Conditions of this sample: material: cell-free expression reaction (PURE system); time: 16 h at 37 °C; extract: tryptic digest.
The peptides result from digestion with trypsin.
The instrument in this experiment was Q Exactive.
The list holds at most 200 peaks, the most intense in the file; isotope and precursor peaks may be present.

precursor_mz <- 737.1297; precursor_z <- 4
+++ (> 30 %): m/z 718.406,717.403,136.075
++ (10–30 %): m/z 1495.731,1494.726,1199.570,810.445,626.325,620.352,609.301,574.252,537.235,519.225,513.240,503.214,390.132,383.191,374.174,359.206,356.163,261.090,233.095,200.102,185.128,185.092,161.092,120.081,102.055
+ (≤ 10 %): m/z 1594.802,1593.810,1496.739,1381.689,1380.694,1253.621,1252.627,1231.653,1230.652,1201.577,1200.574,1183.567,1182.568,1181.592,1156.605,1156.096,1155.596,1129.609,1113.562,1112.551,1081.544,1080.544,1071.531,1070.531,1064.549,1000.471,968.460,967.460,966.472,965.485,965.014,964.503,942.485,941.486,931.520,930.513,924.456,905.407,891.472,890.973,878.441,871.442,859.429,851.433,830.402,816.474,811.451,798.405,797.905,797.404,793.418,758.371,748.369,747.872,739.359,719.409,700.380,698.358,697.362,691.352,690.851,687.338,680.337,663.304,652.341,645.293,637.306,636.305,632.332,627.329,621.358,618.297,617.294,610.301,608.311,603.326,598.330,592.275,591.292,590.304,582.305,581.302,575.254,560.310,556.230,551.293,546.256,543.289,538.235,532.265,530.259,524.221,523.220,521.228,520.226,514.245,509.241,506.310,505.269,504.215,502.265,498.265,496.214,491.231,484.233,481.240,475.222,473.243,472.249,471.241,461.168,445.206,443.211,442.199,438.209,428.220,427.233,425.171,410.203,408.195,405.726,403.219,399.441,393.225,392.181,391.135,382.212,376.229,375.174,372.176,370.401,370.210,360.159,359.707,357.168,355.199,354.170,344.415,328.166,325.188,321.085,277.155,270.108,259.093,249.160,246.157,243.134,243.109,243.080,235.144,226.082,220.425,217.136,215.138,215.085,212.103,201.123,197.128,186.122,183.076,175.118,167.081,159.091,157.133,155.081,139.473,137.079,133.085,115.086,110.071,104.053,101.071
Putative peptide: EMIYVPGDLFSVNHLTAQNVPNLFAR
Match confidence: very high
Chemical formula: C134H205N35O38S
Theoretical neutral mass: 2944.4905 Da
Bonds covered: 17 of 25
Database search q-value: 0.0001
Protein match: Phosphatidylserine decarboxylase proenzyme (psd, P0A8K3)
Residues: 156-181
Precursor neutral mass: 2944.490 Da
Peak assignments: 175.118: y1, 246.157: y2, 393.225: y3, 506.310: y4, 620.352: y5, 717.403: y6, 359.206: y6(2+), 816.474: y7, 930.513: y8, 1129.609: y10, 1230.652: y11, 890.973: y16(2+), 964.503: y17(2+), 1155.596: y21(2+), 261.090: b2, 374.174: b3, 537.235: b4, 636.305: b5, 905.407: b8, 603.326: y5-NH3, 700.380: y6-NH3, 243.080: b2-H2O, 356.163: b3-H2O, 519.225: b4-H2O, 618.297: b5-H2O, 1000.471: b9-H2O, 102.055: a1, 233.095: a2, 509.241: a4, 608.311: a5, 155.081: int(PG), 197.128: int(VP), 200.102: int(AQ), 212.103: int(PN), 215.138: int(LT), 243.109: int(QN), 249.160: int(IY-CO), 270.108: int(PGD), 277.155: int(IY), 325.188: int(PNL), 383.191: int(PGDL), 408.195: int(MIY), 438.209: int(SVNH), 530.259: int(PGDLF), 543.289: int(PNLFA), 617.294: int(PGDLFS), 101.071: imm(Q), 104.053: imm(M), 110.071: imm(H), 120.081: imm(F), 136.075: imm(Y), 137.079: imm(Y) M+1, 357.168: b3-H2O M+1, 359.707: y6(2+) M+1, 375.174: b3 M+1, 520.226: b4-H2O M+1, 521.228: b4-H2O M+2, 538.235: b4 M+1, 621.358: y5 M+1, 637.306: b5 M+1, 718.406: y6 M+1, 719.409: y6 M+2, 891.472: y16(2+) M+1, 931.520: y8 M+1, 1156.096: y21(2+) M+1, 1156.605: y21(2+) M+2, 1231.653: y11 M+1